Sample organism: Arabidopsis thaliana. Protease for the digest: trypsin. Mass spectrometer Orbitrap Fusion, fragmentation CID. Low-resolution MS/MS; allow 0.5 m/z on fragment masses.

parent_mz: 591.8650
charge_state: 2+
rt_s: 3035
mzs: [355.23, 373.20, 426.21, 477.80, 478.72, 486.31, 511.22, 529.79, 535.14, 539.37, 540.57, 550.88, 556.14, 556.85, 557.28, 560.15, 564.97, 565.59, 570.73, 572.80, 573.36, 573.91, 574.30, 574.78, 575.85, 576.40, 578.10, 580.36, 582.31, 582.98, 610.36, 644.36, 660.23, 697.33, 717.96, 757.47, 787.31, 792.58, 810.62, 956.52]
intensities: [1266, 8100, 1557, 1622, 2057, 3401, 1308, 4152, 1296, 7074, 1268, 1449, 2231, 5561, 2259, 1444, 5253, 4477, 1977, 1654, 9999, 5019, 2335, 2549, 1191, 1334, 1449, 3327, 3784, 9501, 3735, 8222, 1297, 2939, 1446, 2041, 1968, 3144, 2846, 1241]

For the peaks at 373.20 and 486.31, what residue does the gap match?
That is a gap of 113.11, so it matches leucine or isoleucine (L/I) (residue mass 113.08).

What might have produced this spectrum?
1. ILQAIASLPTR | 0.99

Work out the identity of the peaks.
- b3+, 355.23
- y3+, 373.20
- b4+, 426.21
- y9++, 478.72
- y4+, 486.31
- b5+, 539.37
- y5+, 573.36
- precursor-H2O++, 582.98
- b6+, 610.36
- y6+, 644.36
- b7+, 697.33
- y7+, 757.47
- y9+, 956.52

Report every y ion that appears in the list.
y3, y4, y5, y6, y7 and y9.